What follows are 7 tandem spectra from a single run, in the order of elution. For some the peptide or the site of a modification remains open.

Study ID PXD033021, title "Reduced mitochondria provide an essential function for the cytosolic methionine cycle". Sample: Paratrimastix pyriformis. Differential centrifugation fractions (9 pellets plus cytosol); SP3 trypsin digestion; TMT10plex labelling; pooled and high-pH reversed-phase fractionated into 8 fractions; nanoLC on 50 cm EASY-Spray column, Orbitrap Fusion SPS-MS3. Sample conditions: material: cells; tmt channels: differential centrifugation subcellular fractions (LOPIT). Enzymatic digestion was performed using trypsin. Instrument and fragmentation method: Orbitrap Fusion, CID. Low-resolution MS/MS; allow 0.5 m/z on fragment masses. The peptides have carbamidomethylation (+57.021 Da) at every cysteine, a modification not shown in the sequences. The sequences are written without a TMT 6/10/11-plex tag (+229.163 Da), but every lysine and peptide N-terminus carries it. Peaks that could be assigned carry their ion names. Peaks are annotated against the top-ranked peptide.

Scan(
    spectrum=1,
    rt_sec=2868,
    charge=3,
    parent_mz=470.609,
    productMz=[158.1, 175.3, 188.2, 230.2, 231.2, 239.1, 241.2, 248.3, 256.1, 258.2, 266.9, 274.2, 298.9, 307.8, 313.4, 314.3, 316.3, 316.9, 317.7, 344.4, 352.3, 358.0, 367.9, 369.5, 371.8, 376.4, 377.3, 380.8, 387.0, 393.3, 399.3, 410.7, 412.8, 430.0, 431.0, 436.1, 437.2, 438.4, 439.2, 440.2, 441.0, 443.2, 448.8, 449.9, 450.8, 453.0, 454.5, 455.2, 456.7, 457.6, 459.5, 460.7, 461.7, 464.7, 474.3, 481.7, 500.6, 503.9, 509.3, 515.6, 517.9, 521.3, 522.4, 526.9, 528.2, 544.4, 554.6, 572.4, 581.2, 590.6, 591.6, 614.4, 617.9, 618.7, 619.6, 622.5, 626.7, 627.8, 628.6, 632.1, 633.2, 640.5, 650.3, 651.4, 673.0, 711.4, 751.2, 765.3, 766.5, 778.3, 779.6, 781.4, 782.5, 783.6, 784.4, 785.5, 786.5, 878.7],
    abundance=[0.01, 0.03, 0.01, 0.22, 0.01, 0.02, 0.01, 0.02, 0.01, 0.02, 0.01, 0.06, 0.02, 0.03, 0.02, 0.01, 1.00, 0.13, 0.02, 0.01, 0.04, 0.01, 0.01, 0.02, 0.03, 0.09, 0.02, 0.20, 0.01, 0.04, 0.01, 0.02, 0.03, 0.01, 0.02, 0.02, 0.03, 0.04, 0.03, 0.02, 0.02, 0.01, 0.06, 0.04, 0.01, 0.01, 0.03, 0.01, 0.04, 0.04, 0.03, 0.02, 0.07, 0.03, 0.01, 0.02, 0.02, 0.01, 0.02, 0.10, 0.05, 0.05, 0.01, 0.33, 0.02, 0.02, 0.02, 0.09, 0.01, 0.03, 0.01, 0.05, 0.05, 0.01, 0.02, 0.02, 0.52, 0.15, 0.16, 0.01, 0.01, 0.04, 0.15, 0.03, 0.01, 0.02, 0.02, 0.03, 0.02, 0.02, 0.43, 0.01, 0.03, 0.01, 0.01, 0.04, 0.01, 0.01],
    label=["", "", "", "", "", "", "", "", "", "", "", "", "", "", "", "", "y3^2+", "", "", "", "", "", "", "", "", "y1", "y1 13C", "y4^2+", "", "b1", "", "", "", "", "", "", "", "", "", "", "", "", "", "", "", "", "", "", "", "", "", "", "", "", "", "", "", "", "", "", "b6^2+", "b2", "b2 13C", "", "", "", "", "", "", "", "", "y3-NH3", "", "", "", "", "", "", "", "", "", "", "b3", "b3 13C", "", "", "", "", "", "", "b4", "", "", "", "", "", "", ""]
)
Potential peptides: {"YQEEVRK": "75%"}
Neutral mass: 1408.805 Da

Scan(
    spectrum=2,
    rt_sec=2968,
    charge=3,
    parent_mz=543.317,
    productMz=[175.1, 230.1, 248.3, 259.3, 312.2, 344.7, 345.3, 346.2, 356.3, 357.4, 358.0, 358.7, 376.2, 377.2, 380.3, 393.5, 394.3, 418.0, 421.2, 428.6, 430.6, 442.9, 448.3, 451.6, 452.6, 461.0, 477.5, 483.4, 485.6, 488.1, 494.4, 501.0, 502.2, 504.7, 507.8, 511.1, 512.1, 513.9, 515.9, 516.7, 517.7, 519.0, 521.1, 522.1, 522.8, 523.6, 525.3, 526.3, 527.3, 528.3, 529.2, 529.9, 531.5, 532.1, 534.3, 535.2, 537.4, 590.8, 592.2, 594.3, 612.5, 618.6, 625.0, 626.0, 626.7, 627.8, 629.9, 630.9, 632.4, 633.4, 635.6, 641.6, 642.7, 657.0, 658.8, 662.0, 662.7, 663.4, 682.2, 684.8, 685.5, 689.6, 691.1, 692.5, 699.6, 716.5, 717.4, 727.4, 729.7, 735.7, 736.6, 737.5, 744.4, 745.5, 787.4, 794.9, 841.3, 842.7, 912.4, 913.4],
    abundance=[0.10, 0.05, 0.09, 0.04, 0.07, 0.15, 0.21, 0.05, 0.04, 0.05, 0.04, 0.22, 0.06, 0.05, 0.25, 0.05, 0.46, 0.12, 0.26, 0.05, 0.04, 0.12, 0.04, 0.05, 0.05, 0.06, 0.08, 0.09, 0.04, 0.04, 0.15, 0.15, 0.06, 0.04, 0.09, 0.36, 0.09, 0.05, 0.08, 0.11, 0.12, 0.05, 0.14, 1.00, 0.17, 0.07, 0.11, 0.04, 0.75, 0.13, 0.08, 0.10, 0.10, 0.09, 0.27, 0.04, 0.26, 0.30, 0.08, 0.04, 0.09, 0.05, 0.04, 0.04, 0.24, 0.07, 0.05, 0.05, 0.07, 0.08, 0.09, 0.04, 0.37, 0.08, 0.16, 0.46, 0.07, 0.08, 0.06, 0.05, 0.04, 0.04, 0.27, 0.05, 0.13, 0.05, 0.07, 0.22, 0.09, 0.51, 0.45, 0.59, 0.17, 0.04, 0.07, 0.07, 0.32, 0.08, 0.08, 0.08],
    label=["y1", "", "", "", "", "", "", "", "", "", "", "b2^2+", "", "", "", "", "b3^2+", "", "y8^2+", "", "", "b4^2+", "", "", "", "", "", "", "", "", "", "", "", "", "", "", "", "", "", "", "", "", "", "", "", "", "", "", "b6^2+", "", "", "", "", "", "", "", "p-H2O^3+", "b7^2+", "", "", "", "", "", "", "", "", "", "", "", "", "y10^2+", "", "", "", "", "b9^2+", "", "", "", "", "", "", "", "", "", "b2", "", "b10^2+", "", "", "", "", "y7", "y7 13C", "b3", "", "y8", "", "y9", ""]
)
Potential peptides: {"EKAPPAQAAMR": "95%"}
Modifications: only the fixed ones
Formula: C65[13C]8H124N18[15N]2O19S
Protein's organism: Paratrimastix pyriformis
Neutral mass: 1626.929 Da

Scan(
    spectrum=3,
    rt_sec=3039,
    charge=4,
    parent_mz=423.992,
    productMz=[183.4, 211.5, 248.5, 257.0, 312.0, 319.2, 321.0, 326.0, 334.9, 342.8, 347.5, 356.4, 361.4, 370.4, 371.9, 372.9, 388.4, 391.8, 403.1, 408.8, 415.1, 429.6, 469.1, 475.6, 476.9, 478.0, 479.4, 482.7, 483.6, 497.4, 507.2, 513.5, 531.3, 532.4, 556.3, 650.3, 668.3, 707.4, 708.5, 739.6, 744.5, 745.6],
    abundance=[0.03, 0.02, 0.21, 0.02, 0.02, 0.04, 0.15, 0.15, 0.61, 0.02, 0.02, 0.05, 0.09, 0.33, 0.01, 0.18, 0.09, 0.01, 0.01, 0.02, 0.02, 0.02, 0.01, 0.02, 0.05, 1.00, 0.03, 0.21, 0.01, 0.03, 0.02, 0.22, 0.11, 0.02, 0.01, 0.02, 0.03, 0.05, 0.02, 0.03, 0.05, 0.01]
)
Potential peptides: unknown
Neutral mass: 1691.939 Da

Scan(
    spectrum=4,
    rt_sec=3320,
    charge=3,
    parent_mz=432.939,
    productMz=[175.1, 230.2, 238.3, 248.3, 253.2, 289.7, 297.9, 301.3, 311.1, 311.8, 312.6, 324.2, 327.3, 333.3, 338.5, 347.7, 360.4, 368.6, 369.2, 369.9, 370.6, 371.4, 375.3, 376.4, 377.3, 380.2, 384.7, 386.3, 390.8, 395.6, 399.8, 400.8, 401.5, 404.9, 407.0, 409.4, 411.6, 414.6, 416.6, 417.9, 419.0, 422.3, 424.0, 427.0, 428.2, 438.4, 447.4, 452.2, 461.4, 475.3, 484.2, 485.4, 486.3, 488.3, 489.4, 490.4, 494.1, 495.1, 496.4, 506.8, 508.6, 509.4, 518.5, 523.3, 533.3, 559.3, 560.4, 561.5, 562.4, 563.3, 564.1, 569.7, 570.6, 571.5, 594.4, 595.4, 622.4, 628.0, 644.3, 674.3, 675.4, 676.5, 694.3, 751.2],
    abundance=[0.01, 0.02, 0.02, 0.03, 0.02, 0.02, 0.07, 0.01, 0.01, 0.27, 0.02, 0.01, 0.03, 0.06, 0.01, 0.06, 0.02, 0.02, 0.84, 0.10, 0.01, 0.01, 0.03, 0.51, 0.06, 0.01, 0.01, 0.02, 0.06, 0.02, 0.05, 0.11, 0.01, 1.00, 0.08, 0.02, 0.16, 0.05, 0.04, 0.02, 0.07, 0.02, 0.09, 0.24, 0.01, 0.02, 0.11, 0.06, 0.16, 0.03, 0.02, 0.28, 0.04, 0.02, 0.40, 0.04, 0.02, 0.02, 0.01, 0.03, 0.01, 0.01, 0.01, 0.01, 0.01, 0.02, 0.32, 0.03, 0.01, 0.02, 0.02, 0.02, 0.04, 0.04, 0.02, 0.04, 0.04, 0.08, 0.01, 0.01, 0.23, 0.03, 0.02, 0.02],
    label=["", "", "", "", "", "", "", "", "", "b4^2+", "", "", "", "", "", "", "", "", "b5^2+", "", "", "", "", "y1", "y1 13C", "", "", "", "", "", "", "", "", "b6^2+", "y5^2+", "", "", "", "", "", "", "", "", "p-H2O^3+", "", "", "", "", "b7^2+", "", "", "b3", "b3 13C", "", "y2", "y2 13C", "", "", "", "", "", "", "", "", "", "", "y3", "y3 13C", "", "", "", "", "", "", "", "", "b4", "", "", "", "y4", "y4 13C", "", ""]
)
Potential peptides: {"AIAHDAIK": "95%"}
Modifications: only the fixed ones
Formula: C53[13C]8H103N13[15N]2O15
Protein's organism: Paratrimastix pyriformis
Neutral mass: 1295.795 Da

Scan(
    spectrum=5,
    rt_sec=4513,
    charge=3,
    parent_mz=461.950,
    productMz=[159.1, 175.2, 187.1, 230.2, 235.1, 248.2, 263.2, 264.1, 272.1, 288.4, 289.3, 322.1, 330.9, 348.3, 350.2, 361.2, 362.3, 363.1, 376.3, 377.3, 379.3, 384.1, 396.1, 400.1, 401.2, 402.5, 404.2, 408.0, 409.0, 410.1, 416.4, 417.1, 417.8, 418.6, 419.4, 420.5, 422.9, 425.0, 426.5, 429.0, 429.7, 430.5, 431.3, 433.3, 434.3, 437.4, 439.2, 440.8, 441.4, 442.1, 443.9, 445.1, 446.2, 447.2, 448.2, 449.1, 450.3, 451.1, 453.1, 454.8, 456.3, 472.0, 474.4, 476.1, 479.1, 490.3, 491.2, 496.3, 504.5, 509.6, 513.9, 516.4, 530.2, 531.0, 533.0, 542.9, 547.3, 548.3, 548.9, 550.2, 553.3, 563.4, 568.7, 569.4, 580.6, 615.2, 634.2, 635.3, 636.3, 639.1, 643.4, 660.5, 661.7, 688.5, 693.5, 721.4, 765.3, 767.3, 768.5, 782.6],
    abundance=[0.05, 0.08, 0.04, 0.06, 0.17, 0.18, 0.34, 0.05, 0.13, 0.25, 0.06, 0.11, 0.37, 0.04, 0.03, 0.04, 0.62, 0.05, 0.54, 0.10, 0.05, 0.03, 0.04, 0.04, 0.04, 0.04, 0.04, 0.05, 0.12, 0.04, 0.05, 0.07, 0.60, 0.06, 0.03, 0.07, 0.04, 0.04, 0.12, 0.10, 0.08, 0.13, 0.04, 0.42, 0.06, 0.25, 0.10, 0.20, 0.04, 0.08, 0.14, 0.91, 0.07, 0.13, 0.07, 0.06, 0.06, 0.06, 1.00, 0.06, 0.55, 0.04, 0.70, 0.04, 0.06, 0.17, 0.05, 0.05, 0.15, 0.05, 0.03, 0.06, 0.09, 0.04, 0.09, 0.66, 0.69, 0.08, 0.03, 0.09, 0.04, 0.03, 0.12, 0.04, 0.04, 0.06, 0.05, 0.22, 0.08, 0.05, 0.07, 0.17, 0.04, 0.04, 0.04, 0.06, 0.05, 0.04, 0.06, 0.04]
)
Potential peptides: unidentified
Neutral mass: 1382.828 Da

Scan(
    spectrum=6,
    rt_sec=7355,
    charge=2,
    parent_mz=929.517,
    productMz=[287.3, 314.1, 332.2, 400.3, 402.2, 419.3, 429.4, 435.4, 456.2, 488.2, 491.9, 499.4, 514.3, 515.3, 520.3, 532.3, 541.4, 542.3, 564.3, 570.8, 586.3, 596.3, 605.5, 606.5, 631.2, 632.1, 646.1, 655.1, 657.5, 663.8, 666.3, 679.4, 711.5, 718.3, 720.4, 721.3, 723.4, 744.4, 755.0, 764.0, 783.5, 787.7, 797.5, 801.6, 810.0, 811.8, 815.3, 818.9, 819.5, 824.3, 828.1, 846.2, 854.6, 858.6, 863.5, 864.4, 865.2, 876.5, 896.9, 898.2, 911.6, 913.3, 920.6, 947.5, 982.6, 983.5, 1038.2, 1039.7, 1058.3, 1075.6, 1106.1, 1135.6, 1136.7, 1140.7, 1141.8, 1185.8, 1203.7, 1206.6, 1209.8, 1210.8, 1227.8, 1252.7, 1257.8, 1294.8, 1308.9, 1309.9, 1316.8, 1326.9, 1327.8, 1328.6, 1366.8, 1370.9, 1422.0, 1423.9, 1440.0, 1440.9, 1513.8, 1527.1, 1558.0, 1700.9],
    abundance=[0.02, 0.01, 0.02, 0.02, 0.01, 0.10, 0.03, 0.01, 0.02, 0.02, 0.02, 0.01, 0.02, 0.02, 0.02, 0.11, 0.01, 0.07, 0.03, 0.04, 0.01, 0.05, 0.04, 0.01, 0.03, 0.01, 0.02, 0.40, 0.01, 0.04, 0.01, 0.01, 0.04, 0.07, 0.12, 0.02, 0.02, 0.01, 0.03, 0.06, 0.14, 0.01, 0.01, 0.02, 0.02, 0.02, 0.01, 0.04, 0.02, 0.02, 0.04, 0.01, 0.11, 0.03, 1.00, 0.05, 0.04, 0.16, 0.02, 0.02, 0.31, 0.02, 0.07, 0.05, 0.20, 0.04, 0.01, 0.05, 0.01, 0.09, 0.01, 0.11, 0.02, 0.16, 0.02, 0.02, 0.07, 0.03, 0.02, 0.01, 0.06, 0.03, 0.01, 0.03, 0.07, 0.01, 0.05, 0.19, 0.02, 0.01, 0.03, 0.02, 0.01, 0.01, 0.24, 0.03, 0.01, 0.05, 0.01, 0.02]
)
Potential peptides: none found
Neutral mass: 1857.019 Da

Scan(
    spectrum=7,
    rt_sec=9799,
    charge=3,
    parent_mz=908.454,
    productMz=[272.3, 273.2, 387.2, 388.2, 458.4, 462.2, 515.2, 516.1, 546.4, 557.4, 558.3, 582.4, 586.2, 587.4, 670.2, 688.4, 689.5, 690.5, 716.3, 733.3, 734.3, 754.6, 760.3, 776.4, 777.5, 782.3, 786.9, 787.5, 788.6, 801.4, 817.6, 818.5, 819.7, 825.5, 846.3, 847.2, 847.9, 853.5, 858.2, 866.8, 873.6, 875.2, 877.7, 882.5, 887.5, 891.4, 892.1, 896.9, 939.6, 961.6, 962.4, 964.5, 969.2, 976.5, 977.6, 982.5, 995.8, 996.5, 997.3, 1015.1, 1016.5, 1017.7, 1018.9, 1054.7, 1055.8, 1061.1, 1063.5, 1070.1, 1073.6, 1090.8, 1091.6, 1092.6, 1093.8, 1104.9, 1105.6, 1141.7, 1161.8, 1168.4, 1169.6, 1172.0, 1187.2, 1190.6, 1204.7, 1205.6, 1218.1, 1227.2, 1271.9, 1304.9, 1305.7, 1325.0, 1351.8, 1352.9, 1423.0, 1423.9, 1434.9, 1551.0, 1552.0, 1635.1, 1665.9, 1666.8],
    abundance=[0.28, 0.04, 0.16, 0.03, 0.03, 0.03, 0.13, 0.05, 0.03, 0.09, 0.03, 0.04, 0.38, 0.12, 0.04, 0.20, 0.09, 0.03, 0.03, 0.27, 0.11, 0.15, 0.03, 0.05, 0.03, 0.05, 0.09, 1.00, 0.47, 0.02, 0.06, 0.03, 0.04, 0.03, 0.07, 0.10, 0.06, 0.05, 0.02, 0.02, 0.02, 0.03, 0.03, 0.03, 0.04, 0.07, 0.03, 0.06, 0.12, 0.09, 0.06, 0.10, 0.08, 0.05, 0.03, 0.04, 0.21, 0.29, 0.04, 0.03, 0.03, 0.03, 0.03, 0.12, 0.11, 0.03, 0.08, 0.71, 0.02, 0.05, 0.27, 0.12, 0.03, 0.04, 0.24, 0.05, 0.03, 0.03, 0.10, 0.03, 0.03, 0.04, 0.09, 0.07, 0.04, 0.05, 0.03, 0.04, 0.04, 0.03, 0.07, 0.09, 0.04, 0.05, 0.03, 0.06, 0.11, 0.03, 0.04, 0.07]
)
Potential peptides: none found
Neutral mass: 2722.340 Da